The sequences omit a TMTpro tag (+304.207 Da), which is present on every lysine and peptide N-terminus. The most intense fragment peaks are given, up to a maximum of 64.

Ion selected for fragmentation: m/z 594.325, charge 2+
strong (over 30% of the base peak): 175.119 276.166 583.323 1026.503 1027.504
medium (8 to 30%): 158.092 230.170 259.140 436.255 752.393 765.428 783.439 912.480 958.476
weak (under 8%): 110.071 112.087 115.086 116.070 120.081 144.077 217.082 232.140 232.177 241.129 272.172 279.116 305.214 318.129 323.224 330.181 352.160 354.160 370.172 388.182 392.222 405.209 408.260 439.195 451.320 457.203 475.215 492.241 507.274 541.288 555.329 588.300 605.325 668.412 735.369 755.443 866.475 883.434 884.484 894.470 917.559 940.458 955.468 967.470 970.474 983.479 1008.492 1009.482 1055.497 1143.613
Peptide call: MFISETR, 0.99
Modifications: only the fixed ones; Elemental formula: C46[13C]7H87N11[15N]2O15S; Explained intensity: 62%; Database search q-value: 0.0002; Protein's organism: Mus musculus
Explained peaks:
y1	175.119
y2	276.166
y3	405.209
y4	492.241
y5	605.325
y6	752.393
b1	436.255
b2	583.323
b4	783.439
b5	912.480
y1-17	158.092
y2-17	259.140
y3-17	388.182
y4-17	475.215
y5-17	588.300
y6-17	735.369
b4-18	765.428
b5-18	894.470
a1	408.260
a2	555.329
a3	668.412
a4	755.443
a5	884.484
internal SE	217.082
internal SET	318.129
immonium R-17	112.087
immonium F	120.081
cleaved tag	305.214

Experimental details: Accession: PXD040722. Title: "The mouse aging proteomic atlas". The sample originates from Mus musculus. Sample conditions: strain: C57BL/6J; genotype: wild type; mixed in run: ages 6, 15, 24 and 30 months. Proteins were subjected to digestion with trypsin. Data were collected on Orbitrap Fusion Lumos.